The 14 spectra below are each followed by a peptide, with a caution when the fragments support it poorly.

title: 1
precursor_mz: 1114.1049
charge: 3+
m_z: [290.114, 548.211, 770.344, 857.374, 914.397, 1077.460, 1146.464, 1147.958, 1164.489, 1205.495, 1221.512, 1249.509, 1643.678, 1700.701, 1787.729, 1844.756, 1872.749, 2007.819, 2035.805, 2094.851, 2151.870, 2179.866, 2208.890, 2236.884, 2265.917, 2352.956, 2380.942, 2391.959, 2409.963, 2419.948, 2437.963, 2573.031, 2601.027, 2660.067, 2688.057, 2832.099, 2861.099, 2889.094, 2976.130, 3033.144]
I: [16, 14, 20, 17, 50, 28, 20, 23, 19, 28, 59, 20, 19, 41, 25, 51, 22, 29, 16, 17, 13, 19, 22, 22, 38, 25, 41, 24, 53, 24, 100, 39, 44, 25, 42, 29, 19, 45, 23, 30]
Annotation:
290.114  b3-H2O
548.211  b7-H2O
770.344  y8
857.374  y9
914.397  y10
1077.460  y11
1164.489  y12
1205.495  y29^2+
1221.512  y13
1643.678  y19
1700.701  y20
1787.729  y21
1844.756  y22
2007.819  y23
2094.851  y24
2151.870  y25
2208.890  y26
2265.917  y27
2352.956  y28
2391.959  y29-H2O
2409.963  y29
2573.031  y30
2660.067  y31
2832.099  y33
2861.099  a35
2889.094  b35
Top hit: GSYGSGGS(+27.99)SYGSGGGSYGSGGGGGGHGSYGSGSSSGGYR (tentative); alternatively GSYGSGGSS(+27.99)YGSGGGSYGSGGGGGGHGSYGSGSSSGGYR (doubtful); alternatively GSYGS(+27.99)GGSSYGSGGGSYGSGGGGGGHGSYGSGSSSGGYR (doubtful)

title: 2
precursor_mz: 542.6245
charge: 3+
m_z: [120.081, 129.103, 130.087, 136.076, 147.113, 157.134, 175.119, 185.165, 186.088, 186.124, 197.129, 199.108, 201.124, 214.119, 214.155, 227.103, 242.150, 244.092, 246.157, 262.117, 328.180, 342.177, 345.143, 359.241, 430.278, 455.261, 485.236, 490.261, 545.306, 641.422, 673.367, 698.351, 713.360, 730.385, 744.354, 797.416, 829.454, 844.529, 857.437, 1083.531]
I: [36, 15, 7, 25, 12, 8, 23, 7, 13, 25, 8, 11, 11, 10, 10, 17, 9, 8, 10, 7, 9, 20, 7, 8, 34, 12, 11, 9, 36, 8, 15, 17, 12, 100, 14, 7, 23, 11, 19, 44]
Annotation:
120.081  imm(F)
129.103  y1-H2O
130.087  y1-NH3
147.113  y1
157.134  a2
214.119  int(AAA)
214.155  a3
242.150  b3
455.261  b6
698.351  y6
1083.531  y9-NH3
Top hit: AIGAAAAKHHFM(+15.99)GVTK (leaning)

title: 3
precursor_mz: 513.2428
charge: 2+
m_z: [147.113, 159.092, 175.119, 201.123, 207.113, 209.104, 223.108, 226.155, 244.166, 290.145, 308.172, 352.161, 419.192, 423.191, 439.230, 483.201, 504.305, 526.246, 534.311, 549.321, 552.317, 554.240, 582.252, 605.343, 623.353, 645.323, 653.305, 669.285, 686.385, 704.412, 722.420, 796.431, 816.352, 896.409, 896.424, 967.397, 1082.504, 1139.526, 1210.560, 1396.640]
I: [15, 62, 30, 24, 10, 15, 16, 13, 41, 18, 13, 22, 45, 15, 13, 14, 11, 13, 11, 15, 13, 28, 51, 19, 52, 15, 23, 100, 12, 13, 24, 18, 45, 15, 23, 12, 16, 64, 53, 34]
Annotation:
147.113  y1
159.092  imm(W)
226.155  y2-H2O
244.166  y2
645.323  y6
Top hit: WGHASENPK (tentative)

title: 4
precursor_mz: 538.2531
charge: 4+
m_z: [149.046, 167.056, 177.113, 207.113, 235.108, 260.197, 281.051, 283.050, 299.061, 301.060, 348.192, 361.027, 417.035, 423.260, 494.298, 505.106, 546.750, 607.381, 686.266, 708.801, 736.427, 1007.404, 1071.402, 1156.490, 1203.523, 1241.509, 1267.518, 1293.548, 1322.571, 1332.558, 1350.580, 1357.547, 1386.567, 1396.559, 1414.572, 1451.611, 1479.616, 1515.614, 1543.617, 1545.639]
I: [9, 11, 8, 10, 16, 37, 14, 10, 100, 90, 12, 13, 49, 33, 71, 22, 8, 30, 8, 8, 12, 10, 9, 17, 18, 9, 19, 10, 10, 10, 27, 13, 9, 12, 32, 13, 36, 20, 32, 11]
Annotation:
260.197  y2
348.192  int(LAY)
423.260  y3
494.298  y4
607.381  y5
736.427  y6
1007.404  b9-CH4SO
1071.402  b9
1267.518  b11-H2O
1350.580  b12-CH4SO
1396.559  b12-H2O
1414.572  b12
1479.616  b13-CH4SO
1515.614  a13
1543.617  b13
Top hit: ADLEM(+15.99)QIESLTEELAYLK + a calcium ion in place of two protons (+37.947 Da) (site open) (tentative)

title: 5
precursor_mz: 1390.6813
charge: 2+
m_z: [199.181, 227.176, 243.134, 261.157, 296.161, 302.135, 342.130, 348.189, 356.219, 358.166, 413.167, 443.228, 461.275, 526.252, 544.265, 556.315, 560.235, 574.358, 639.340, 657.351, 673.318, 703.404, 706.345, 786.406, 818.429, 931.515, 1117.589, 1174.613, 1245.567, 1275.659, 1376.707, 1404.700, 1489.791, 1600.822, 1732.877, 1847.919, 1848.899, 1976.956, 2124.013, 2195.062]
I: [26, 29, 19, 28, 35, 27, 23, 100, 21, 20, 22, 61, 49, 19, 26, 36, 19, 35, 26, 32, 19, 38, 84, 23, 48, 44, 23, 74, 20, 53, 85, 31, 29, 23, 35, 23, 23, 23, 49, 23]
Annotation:
199.181  a2
227.176  b2
243.134  int(LE)
261.157  y2
302.135  int(TEA)
348.189  y3
356.219  b3
358.166  int(LDE)
461.275  y4
574.358  y5
639.340  b6-H2O
657.351  b6
703.404  y6
786.406  b7-H2O
818.429  y7
931.515  y8
1117.589  y9
1174.613  y10
1275.659  y11
1376.707  y12
1489.791  y13
1600.822  y14-H2O
1732.877  y15
1847.919  y16
1976.956  y17
2124.013  y18
2195.062  y19
Top hit: LLETEAFEDNT(+27.99)ITTGWLDELISNK (leaning); alternatively LLETEAFEDNTIT(+27.99)TGWLDELISNK (doubtful)

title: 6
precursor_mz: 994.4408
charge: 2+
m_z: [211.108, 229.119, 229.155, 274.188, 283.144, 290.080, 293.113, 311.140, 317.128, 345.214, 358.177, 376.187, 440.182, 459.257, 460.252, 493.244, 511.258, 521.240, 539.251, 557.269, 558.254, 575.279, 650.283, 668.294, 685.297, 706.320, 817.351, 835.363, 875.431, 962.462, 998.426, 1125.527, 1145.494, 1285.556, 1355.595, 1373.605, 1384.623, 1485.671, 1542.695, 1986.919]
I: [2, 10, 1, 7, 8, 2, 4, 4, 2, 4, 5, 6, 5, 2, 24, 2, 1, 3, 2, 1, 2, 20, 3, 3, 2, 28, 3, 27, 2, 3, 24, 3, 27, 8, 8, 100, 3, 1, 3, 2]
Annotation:
317.128  b3
345.214  y3
459.257  y4
685.297  b7-H2O
875.431  y8
962.462  y9
1125.527  y10
1285.556  y11
1384.623  y12
1485.671  y13
1542.695  y14
Top hit: GVC(+57.02)EGTVC(+57.02)YSGDMLNPTK (fairly confident)

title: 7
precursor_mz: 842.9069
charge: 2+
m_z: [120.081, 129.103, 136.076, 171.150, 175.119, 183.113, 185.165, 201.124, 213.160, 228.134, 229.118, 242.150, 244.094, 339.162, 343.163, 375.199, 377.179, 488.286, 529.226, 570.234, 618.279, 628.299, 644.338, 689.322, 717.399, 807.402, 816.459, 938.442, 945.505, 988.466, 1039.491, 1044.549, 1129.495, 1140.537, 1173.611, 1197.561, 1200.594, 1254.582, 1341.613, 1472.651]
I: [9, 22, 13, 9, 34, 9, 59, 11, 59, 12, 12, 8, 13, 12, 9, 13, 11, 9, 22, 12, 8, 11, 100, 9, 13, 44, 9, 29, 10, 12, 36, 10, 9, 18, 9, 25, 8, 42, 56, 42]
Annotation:
136.076  imm(Y)
175.119  y1
183.113  int(LS-H2O)
185.165  a2
201.124  int(LS)
213.160  b2
377.179  y3
644.338  y6
807.402  y7
938.442  y8
1039.491  y9
1140.537  y10
1197.561  y11
1254.582  y12
1341.613  y13
1472.651  y14
Top hit: IVMSGGTTMYPGLSDR (confident)

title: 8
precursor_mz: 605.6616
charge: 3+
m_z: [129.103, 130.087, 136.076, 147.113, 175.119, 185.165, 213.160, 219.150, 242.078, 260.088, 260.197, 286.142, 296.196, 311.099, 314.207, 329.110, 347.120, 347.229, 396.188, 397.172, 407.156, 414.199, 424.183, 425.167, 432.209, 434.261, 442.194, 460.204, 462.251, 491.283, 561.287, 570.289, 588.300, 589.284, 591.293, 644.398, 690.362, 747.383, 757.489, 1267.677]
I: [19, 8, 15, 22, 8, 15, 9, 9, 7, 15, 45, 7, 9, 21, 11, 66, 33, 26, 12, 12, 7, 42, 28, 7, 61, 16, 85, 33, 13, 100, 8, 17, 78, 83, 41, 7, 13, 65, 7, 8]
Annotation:
175.119  y1
185.165  a2
213.160  b2
296.196  b3-H2O
314.207  b3
462.251  y3
591.293  y4
690.362  y5
747.383  y6
Top hit: IVTIVGAEDGLGVEC(+71.04)LR (tentative)

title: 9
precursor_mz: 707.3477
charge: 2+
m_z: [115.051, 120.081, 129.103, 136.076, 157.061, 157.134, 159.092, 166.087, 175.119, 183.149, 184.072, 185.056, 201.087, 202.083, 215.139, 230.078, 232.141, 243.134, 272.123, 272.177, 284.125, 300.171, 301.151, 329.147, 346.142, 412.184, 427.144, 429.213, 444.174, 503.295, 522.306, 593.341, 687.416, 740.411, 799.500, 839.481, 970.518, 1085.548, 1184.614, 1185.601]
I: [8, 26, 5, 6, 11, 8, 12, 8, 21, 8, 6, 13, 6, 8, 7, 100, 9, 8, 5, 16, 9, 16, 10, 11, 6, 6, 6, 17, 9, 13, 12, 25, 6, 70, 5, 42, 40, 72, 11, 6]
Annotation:
120.081  imm(F)
175.119  y1
202.083  a2
230.078  b2
301.151  a3
329.147  b3
346.142  int(VDM)
427.144  b4-NH3
444.174  b4
522.306  y4
593.341  y5
740.411  y6
839.481  y7
970.518  y8
1085.548  y9
1184.614  y10
Top hit: NN(+0.98)VDMVFASFIR (leaning); alternatively N(+0.98)NVDMVFASFIR (doubtful)

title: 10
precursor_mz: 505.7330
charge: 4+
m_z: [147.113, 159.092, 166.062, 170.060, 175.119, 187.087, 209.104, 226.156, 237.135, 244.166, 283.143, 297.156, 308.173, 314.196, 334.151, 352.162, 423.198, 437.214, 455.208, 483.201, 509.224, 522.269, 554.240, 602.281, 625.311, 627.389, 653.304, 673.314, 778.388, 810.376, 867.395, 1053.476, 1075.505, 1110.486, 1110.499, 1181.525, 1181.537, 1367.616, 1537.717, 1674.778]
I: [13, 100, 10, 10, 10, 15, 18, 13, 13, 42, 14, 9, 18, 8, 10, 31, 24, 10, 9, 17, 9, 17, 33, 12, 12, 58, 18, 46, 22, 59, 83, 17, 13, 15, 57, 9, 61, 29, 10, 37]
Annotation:
147.113  y1
159.092  imm(W)
209.104  int(HA)
226.156  y2-H2O
237.135  int(VH)
244.166  y2
308.173  int(VHA)
352.162  int(DVH)
423.198  int(DVHA)
455.208  a4
483.201  b4
554.240  b5
602.281  y5
625.311  a6
653.304  b6
673.314  y6
810.376  y7
867.395  y8
1053.476  y9
1110.499  y10
1181.537  y11
1367.616  y12
1537.717  y14
1674.778  y15
Top hit: MDVHAVWAGWGHAS(+27.99)ENPK (fairly confident)

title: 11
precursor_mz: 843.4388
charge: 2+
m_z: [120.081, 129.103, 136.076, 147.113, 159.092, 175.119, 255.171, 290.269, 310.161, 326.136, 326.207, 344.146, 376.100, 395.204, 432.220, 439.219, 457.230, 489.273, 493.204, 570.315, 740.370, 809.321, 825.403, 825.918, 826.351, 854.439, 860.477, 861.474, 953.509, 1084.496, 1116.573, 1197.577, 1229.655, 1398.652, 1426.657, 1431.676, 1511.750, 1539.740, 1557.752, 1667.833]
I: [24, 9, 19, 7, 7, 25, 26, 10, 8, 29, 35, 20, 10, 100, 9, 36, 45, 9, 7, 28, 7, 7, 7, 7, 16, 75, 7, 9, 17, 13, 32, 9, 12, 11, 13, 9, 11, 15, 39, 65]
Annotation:
136.076  imm(Y)
175.119  y1
326.136  b3-H2O
344.146  b3
432.220  y4
439.219  b4-H2O
457.230  b4
570.315  b5
854.439  y8
953.509  y9
1116.573  y10
1229.655  y11
Top hit: (+27.99)-LDSLIYVPLPDEAGR (leaning); alternatively LDS(+27.99)LIYVPLPDEAGR (doubtful)

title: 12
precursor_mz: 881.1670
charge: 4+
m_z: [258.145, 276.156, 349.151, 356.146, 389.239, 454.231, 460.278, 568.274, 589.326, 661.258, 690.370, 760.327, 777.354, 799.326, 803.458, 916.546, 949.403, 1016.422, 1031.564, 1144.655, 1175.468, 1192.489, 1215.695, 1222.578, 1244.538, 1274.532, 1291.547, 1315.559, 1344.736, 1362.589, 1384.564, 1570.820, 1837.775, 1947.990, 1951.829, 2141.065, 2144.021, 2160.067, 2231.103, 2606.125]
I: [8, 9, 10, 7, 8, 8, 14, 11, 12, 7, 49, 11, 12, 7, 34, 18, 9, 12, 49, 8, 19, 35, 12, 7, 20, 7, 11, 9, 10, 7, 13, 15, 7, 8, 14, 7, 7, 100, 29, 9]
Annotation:
258.145  y2-H2O
276.156  y2
349.151  b3
356.146  int(PEE)
389.239  y3
460.278  y4
589.326  y5
661.258  b7-NH3
690.370  y6
760.327  b8-NH3
777.354  b8
803.458  y7
916.546  y8
949.403  b10
1031.564  y9
1144.655  y10
1175.468  b13-NH3
1192.489  b13
1215.695  y11
1274.532  b14-NH3
1291.547  b14
1344.736  y12
1362.589  b15
1570.820  y14
1837.775  b19
1951.829  b20
2160.067  y19
2231.103  y20
2606.125  b26
Top hit: YGQSAGNVGDEGGVAPDIQNPEEALDLITEAIEK and a sodium ion in place of a proton (+21.982 Da), position not fixed by the fragments (fairly confident)

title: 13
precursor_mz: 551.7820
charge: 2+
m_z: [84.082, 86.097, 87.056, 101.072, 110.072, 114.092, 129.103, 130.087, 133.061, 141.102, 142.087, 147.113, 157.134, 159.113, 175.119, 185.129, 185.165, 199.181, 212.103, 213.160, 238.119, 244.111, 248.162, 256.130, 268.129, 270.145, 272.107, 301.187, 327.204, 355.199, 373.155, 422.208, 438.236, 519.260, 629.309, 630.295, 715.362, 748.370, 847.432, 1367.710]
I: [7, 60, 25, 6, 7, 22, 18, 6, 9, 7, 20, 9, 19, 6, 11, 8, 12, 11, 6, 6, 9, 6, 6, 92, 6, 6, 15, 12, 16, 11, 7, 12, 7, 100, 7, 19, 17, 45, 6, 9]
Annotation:
84.082  imm(K-NH3)
86.097  imm(L/I)
87.056  imm(N)
101.072  imm(Q)
114.092  a1
129.103  y1-H2O
130.087  y1-NH3
142.087  b1
147.113  y1
270.145  b2
301.187  y3
Top hit: (+27.99)-IQGPNYTPGK (doubtful)

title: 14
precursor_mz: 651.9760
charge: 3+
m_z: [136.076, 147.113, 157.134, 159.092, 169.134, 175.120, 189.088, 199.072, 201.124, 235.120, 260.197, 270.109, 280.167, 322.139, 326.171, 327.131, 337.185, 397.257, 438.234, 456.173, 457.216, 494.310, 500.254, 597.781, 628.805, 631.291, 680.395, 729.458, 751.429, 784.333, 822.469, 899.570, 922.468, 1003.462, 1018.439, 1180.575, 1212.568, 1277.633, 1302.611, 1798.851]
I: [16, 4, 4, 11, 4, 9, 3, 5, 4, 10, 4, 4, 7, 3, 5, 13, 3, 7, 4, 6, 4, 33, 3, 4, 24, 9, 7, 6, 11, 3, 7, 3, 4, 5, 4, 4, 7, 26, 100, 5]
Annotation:
136.076  imm(Y)
147.113  y1
159.092  imm(W)
260.197  y2
327.131  int(PGGD)
397.257  y3
456.173  int(PGGDE)
494.310  y4
680.395  y5
751.429  y6
822.469  y7
1180.575  y11
1277.633  y12
Top hit: (+27.99)-YGPSLMPGGDEAAWPHIK (leaning); alternatively YGPS(+27.99)LMPGGDEAAWPHIK (doubtful)

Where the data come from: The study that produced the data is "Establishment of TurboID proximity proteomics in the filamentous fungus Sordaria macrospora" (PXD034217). Sample species: Sordaria macrospora. Digestion: trypsin. The data come from Q Exactive HF. The software merged each recognised isotope cluster into one peak at charge 1.